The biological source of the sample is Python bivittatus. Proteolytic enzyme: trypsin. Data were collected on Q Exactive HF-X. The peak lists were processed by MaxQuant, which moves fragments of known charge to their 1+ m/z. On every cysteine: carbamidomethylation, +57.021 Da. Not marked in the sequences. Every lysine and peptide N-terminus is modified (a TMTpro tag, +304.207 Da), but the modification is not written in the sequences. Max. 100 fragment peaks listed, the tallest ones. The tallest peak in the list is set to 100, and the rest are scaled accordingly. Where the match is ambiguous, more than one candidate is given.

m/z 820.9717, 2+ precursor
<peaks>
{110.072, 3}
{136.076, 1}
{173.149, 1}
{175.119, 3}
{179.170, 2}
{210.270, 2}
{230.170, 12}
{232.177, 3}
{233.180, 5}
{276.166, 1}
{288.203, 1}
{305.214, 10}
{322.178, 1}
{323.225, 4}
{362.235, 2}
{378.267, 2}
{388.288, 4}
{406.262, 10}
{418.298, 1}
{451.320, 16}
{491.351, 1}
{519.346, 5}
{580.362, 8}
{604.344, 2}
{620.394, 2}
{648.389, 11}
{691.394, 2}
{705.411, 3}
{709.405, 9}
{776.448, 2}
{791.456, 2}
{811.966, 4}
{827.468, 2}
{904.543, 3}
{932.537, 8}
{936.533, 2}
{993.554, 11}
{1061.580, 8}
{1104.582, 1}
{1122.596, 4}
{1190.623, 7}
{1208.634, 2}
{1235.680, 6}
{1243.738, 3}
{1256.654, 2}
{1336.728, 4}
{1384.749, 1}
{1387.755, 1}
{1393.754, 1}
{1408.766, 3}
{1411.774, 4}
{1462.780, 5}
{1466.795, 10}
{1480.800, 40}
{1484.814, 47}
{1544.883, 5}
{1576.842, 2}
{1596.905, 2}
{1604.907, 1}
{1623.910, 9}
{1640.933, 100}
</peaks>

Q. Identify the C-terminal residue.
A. The residue is lysine (K).

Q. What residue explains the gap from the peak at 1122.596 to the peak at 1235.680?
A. gap=113.084; residue=leucine or isoleucine (L/I); residue mass=113.084

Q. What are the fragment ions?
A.
y1 +K 451.320
y2 +E 580.362
y3 +E 709.405
y5 +NI 936.533
y6 +G 993.554
y7 +E 1122.596
y8 +L 1235.680
b1 +T 406.262
b2 +L 519.346
b3 +E 648.389
b4 +G 705.411
b6 +NI 932.537
b7 +E 1061.580
b8 +E 1190.623
y3-H2O 691.394
y7-H2O 1104.582
a1 378.267
a2 491.351
a3 620.394
a6 904.543
prec-H2O++ 811.966
prec 1640.933
tag ion 305.214

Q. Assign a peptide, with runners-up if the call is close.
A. TLEGNIEEK
Confidence: almost certain, 99%

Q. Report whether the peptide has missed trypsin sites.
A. Zero.

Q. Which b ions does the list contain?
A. b1, b2, b3, b4, b6, b7 and b8.